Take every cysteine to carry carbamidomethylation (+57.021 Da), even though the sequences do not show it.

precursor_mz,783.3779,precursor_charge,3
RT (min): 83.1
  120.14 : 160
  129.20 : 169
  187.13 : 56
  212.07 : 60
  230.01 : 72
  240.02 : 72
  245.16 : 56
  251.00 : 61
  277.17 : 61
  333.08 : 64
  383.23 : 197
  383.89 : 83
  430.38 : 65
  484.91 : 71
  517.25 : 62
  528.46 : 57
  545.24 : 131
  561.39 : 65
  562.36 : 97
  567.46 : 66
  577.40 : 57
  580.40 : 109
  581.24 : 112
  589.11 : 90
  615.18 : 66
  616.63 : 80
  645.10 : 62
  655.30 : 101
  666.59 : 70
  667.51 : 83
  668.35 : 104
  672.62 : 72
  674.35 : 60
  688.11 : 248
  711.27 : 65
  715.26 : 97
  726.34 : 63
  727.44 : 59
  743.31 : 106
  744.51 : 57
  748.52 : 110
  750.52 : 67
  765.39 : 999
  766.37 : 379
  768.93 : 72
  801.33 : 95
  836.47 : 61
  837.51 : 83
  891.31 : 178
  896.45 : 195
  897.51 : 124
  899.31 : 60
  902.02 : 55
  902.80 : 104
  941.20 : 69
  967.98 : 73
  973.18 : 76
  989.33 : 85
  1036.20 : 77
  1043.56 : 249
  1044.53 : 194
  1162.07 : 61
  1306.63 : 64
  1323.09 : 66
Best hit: LTGSWAGAFGQTQFMPTTYQR
How sure: 90%
Chemical formula: C106H154N28O31S
Theoretical neutral mass: 2347.1056 Da
Share of listed intensity explained: 49%
Bond coverage: 6 of 20
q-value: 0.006
Measured neutral mass: 2347.112 Da
Stretches of unproven order: L1-W5, A6-T12, T17-R21
Identified fragments:
120.14 → imm. F
187.13 → a2
383.23 → y6^2
517.25 → a5
545.24 → b5
580.40 → b12-H2O^2
589.11 → b12^2
655.30 → b7-H2O
668.35 → y5
726.34 → b8-H2O
765.39 → y6
766.37 → y6 M+1
891.31 → b9 or b17^2
896.45 → y7
897.51 → y7 M+1
902.80 → y16^2
1043.56 → y8
1044.53 → y8 M+1

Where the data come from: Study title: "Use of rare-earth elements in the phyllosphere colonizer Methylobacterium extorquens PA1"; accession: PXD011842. In terms of species, the sample is from Methylorubrum extorquens PA1. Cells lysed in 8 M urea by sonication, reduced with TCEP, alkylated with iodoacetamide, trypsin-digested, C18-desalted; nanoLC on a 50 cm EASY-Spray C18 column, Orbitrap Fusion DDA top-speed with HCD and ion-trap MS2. Sample details: strain: PA1; material: bacterial cells. The digestion used trypsin. Mass spectrometer: Orbitrap Fusion. Fragmentation method: HCD. The fragment scans are low resolution (about ±0.5 m/z).